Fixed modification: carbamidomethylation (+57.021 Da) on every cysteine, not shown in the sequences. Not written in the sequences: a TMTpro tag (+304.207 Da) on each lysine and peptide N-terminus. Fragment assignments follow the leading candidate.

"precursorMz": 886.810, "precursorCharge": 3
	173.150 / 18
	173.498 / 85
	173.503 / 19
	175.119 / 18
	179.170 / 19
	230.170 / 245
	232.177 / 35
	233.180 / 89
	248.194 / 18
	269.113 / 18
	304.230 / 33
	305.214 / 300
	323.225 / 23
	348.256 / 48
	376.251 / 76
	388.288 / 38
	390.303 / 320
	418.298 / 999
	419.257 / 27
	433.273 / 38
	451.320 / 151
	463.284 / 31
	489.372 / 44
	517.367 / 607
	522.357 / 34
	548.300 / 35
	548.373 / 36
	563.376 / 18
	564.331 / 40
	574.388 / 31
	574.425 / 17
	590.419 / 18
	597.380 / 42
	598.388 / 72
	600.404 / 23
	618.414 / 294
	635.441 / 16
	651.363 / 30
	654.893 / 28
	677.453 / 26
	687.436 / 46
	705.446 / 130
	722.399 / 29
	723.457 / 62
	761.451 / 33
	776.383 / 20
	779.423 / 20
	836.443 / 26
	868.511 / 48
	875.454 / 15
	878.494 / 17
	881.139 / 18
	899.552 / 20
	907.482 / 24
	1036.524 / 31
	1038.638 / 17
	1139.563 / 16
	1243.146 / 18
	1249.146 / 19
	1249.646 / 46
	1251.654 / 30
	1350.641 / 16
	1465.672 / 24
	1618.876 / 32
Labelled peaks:
- y1+ +K, 451.320
- y2+ +F, 598.388
- y3+ +Y, 761.451
- y4++ +K, 597.380
- y5++ +D, 654.893
- b1+ +A, 376.251
- b2+ +S, 463.284
- b3+ +T, 564.331
- b4+ +S, 651.363
- b5+ +A, 722.399
- b6+ +G, 779.423
- b7+ +G, 836.443
- b8+ +A, 907.482
- b9+ +E, 1036.524
- b12+ +QAD, 1350.641
- b13+ +D, 1465.672
- a1+, 348.256
- p-NH3+++, 881.139
- intact tag, 305.214
Proposed peptide: ASTSAGGAEQADDKYFK
Est. probability: 99%
Modified residues: only the fixed ones; Calculated mass: 2657.4118 Da; Matched intensity: 22%; Bond coverage: 14 of 16; Precursor neutral mass: 2657.408 Da; Residues the ladder does not order: Q10-D12

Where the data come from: The sample was taken from Rattus norvegicus. Experimental condition: material: whole brain. Protein cleavage by trypsin. Fragment spectra were generated by HCD and measured on Orbitrap Fusion.